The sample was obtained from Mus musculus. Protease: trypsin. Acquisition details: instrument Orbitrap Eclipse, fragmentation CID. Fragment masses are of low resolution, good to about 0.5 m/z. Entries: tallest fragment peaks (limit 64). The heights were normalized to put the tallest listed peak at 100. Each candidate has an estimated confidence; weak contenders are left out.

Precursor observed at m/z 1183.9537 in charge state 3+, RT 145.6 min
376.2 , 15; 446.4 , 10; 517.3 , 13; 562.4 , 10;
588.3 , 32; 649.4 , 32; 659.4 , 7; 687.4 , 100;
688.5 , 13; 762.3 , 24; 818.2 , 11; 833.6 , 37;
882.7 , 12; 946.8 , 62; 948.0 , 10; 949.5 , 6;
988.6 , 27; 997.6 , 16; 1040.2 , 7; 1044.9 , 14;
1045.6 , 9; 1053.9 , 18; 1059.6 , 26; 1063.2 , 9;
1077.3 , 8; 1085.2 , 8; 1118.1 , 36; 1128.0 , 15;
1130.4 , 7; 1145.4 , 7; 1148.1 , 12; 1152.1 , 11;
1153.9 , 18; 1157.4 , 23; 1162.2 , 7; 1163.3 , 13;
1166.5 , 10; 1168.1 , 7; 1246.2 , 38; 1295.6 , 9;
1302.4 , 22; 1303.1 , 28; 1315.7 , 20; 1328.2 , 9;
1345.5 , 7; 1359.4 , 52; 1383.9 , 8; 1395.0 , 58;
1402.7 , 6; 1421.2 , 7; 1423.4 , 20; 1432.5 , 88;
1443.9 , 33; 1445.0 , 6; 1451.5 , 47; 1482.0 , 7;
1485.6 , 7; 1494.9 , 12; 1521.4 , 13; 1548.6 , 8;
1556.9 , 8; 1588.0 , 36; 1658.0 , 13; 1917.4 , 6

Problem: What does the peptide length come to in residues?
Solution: Residue count: 28.

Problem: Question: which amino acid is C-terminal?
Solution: K, lysine.

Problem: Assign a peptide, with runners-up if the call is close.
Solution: (+229.16)-SEAAVPPWVESHDEETIQQQILALSADK(+229.16)
Estimated confidence: 99%
Other contenders: nothing close

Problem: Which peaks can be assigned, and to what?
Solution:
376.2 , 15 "y1"; 446.4 , 10 "?"; 517.3 , 13 "b3"; 562.4 , 10 "y3";
588.3 , 32 "b4"; 649.4 , 32 "y4"; 659.4 , 7 "a5"; 687.4 , 100 "b5";
688.5 , 13 "b5 iso1"; 762.3 , 24 "y5"; 818.2 , 11 "b13++"; 833.6 , 37 "y6";
882.7 , 12 "b14++"; 946.8 , 62 "b15++"; 948.0 , 10 "?"; 949.5 , 6 "?";
988.6 , 27 "b16-H2O++ or y24+++"; 997.6 , 16 "b16++"; 1040.2 , 7 "?"; 1044.9 , 14 "b17-H2O++";
1045.6 , 9 "?"; 1053.9 , 18 "b17++"; 1059.6 , 26 "y8"; 1063.2 , 9 "?";
1077.3 , 8 "?"; 1085.2 , 8 "?"; 1118.1 , 36 "b18++"; 1128.0 , 15 "y18++";
1130.4 , 7 "?"; 1145.4 , 7 "?"; 1148.1 , 12 "?"; 1152.1 , 11 "?";
1153.9 , 18 "?"; 1157.4 , 23 "?"; 1162.2 , 7 "?"; 1163.3 , 13 "?";
1166.5 , 10 "?"; 1168.1 , 7 "?"; 1246.2 , 38 "b20++"; 1295.6 , 9 "b10";
1302.4 , 22 "?"; 1303.1 , 28 "b21++"; 1315.7 , 20 "y10"; 1328.2 , 9 "?";
1345.5 , 7 "?"; 1359.4 , 52 "b22++"; 1383.9 , 8 "y22++"; 1395.0 , 58 "b23++";
1402.7 , 6 "?"; 1421.2 , 7 "?"; 1423.4 , 20 "y23-H2O++"; 1432.5 , 88 "y23++";
1443.9 , 33 "y11"; 1445.0 , 6 "y11 iso1"; 1451.5 , 47 "b24++"; 1482.0 , 7 "y24++";
1485.6 , 7 "b25-H2O++"; 1494.9 , 12 "b25++"; 1521.4 , 13 "b26-H2O++"; 1548.6 , 8 "?";
1556.9 , 8 "y12"; 1588.0 , 36 "b27++"; 1658.0 , 13 "y13"; 1917.4 , 6 "?"

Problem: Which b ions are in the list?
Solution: b3, b4, b5, b10, b13, b14, b15, b16, b17, b18, b20, b21, b22, b23, b24, b25 and b27.

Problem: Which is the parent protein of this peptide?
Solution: Synapse-associated protein 1 (Syap1, Q9D5V6), residues 134 to 161.